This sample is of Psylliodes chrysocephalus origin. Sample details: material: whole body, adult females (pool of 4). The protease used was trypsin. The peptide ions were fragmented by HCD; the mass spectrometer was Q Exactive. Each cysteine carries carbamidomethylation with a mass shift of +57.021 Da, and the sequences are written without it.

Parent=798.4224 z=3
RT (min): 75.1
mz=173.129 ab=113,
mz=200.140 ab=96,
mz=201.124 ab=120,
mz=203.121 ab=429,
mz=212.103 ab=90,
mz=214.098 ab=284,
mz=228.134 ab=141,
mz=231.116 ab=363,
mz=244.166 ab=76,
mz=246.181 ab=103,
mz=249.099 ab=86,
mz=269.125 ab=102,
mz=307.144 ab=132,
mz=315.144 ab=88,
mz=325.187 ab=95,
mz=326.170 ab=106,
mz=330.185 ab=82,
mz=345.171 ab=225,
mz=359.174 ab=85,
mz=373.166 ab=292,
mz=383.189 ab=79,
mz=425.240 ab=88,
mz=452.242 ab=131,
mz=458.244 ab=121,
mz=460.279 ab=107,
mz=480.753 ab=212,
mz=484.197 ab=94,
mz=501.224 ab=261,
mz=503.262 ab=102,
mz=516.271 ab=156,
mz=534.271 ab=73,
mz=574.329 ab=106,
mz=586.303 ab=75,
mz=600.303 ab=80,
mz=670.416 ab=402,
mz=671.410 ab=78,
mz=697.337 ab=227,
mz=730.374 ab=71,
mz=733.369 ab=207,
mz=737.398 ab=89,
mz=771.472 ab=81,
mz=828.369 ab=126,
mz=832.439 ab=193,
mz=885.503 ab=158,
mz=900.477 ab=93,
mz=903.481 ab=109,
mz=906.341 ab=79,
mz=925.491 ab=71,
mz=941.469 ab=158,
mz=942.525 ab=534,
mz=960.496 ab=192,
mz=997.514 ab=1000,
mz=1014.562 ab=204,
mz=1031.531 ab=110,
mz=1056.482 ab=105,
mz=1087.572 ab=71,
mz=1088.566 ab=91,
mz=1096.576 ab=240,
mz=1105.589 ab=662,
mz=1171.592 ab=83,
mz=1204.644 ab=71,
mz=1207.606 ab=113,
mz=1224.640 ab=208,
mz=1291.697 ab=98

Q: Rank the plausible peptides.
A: MVVGAFGAVAGAASVYGNTPIDVVK
Reliability: 99%

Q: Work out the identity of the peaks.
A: 173.129 -> y3++; 203.121 -> a2; 228.134 -> internal VGA; 231.116 -> b2; 246.181 -> y2; 326.170 -> internal PID; 330.185 -> b3; 425.240 -> internal PIDV; 458.244 -> b5; 460.279 -> y4; 670.416 -> y6; 733.369 -> b8; 832.439 -> b9; 885.503 -> y8; 903.481 -> b10; 925.491 -> y9-NH3; 942.525 -> y9; 960.496 -> b11; 1031.531 -> b12; 1087.572 -> y10-H2O; 1088.566 -> y10-NH3; 1105.589 -> y10; 1171.592 -> b14-H2O; 1291.697 -> y12

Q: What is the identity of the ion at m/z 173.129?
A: The ion y3++ gives the peak at m/z 173.129; it corresponds to the last 3 residues (VVK), charge 2+.

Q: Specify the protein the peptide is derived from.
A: Citrate transport protein (PSYICH_LOCUS4756, A0A9P0CRV4), residues 228 to 252.

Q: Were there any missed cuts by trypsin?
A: Missed cleavages: none.